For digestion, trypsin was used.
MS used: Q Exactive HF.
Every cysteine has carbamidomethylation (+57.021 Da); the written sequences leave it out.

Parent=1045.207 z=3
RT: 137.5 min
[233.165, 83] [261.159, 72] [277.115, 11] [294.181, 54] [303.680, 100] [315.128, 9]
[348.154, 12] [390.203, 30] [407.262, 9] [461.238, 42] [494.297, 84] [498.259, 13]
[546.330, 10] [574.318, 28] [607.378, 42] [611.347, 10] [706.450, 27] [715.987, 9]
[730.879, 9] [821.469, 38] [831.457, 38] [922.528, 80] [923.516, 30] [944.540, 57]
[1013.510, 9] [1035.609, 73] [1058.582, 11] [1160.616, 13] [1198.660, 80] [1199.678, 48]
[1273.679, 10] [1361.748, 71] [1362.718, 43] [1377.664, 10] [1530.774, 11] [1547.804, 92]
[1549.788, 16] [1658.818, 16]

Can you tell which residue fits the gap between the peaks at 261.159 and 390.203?
The gap amounts to 129.044; the matching residue is glutamate (E) at residue mass 129.043.

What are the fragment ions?
294.181 is y2, 407.262 is y3, 494.297 is y4, 607.378 is y5, 706.450 is y6, 821.469 is y7, 922.528 is y8, 1035.609 is y9, 1198.660 is y10, 1361.748 is y11, 1547.804 is y13, 261.159 is b2, 390.203 is b3, 461.238 is b4, 574.318 is b5, 831.457 is b7, 944.540 is b8, 1058.582 is b9, 1273.679 is b11, 1530.774 is y13-NH3, 1658.818 is y14-NH3, 233.165 is a2, 546.330 is a5, 277.115 is internal FE, 315.128 is internal QGE, 348.154 is internal FEA

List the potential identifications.
#1 LFEALKEINTNNAQGEYYLTDVISIFK	99%

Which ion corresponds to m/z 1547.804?
Identity of m/z 1547.804: y13 - the last 13 residues (GEYYLTDVISIFK), charge 1+.

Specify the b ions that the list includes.
b2, b3, b4, b5, b7, b8, b9 and b11.

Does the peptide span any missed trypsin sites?
1 left uncut: after K6.